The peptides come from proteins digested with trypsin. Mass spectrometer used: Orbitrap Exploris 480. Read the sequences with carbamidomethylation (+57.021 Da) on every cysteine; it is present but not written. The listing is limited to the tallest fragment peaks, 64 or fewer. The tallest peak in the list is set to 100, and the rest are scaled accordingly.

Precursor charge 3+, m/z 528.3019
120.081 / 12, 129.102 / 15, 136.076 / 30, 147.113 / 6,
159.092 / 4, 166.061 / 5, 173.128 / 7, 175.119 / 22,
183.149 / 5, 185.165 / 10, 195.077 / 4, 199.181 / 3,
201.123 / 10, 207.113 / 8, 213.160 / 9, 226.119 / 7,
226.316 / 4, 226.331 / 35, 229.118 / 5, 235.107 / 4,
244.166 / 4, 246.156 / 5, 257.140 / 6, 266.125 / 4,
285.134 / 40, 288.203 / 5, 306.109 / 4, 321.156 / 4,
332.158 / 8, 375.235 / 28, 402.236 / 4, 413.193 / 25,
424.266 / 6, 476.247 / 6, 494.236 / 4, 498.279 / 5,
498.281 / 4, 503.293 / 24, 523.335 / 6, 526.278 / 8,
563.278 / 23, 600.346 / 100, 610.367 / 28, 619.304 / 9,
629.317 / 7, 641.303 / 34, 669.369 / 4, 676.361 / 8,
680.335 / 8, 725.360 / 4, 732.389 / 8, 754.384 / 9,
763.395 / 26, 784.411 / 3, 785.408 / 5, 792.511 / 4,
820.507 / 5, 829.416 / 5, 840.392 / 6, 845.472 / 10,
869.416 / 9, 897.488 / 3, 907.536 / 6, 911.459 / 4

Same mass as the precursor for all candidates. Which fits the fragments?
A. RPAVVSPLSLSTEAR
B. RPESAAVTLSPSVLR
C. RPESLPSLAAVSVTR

Final answer: A, RPAVVSPLSLSTEAR. b and y ions matched: 12 for A, 2 for B and 2 for C.

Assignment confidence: 99%
Assignments: 610.367 -> b6, 763.395 -> y7, 563.278 -> y5, 175.119 -> y1, 676.361 -> y6, 523.335 -> b5, 907.536 -> b9, 476.247 -> y4, 424.266 -> b4, 246.156 -> y2, 820.507 -> b8, 669.369 -> b13^2+, 792.511 -> a8